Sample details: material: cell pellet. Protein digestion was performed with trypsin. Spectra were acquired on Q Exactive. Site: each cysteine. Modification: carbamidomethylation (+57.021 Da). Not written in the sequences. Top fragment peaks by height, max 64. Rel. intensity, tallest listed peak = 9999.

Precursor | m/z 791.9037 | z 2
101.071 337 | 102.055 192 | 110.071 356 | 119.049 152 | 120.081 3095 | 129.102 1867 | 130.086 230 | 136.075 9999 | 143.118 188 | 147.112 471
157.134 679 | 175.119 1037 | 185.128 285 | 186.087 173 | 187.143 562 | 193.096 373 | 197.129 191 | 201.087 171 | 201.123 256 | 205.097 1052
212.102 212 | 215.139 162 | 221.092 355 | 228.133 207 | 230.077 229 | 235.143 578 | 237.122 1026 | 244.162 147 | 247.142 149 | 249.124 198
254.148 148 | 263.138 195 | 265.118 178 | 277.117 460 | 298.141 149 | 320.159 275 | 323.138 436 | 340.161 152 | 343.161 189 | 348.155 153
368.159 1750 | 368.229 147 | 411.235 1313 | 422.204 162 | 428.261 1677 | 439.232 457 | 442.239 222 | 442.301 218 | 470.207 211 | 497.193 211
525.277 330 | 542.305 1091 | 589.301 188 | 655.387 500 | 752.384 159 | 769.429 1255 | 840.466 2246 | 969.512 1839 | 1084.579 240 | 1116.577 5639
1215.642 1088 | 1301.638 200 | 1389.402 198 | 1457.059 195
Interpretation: FGYVFEANINPGVR
Conf.: firm, 99%
Lower-ranked matches: -
Molecular formula: C74H107N19O20
Theoretical neutral mass: 1581.7940 Da
Matched intensity: 79%
Protein match: Uncharacterized protein (HMPREF9195_00920, A0AA87NTH5)
Position in protein: 516-529
Residues the ladder does not order: F1-G2, P11-V13
Assignments:
101.071 337 [unassigned] | 102.055 192 [immonium E] | 110.071 356 [unassigned] | 119.049 152 [unassigned] | 120.081 3095 [immonium F] | 129.102 1867 [unassigned] | 130.086 230 [unassigned] | 136.075 9999 [immonium Y] | 143.118 188 [unassigned] | 147.112 471 [unassigned]
157.134 679 [unassigned] | 175.119 1037 [y1] | 185.128 285 [unassigned] | 186.087 173 [int(AN)] | 187.143 562 [unassigned] | 193.096 373 [int(GY-CO)] | 197.129 191 [unassigned] | 201.087 171 [int(EA)] | 201.123 256 [unassigned] | 205.097 1052 [b2]
212.102 212 [int(NP)] | 215.139 162 [unassigned] | 221.092 355 [int(GY)] | 228.133 207 [int(NI)] | 230.077 229 [unassigned] | 235.143 578 [int(YV-CO)] | 237.122 1026 [unassigned] | 244.162 147 [unassigned] | 247.142 149 [int(VF)] | 249.124 198 [int(FE-CO)]
254.148 148 [int(PGV)] | 263.138 195 [int(YV)] | 265.118 178 [unassigned] | 277.117 460 [int(FE)] | 298.141 149 [unassigned] | 320.159 275 [int(GYV)] | 323.138 436 [unassigned] | 340.161 152 [a3] | 343.161 189 [unassigned] | 348.155 153 [int(FEA)]
368.159 1750 [b3] | 368.229 147 [unassigned] | 411.235 1313 [y4-NH3] | 422.204 162 [unassigned] | 428.261 1677 [y4] | 439.232 457 [int(NINP)] | 442.239 222 [unassigned] | 442.301 218 [unassigned] | 470.207 211 [unassigned] | 497.193 211 [unassigned]
525.277 330 [y5-NH3] | 542.305 1091 [y5] | 589.301 188 [unassigned] | 655.387 500 [y6] | 752.384 159 [unassigned] | 769.429 1255 [y7] | 840.466 2246 [y8] | 969.512 1839 [y9] | 1084.579 240 [unassigned] | 1116.577 5639 [y10]
1215.642 1088 [y11] | 1301.638 200 [unassigned] | 1389.402 198 [unassigned] | 1457.059 195 [unassigned]